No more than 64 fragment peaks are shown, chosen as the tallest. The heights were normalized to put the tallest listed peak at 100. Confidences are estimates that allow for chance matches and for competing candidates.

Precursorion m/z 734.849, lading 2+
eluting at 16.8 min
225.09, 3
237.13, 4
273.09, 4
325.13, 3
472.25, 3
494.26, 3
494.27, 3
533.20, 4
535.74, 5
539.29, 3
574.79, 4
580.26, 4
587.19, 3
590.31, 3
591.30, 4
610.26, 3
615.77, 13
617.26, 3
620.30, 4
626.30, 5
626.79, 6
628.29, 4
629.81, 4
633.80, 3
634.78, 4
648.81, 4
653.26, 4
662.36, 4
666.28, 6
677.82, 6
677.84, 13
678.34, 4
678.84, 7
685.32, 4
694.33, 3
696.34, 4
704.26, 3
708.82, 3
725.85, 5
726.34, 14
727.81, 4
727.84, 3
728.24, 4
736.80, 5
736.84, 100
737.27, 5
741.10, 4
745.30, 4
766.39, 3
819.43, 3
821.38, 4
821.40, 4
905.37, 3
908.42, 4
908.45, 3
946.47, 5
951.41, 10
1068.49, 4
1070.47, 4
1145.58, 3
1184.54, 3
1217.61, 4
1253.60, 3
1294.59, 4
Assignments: 1145.58 = y9 | 1294.59 = b11 | 725.85 = precursor-H2O++ | 726.34 = precursor-NH3++
Peptide candidates: {"DHANEELDELKR": 0.60, "none of these": 0.40}
Observed mass: 1467.683 Da

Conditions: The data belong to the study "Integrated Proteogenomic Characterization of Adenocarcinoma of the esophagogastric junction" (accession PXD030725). Sample species: Homo sapiens. Sample conditions: material: esophagogastric junction tissue. Protease: trypsin. Data acquired on autoflex.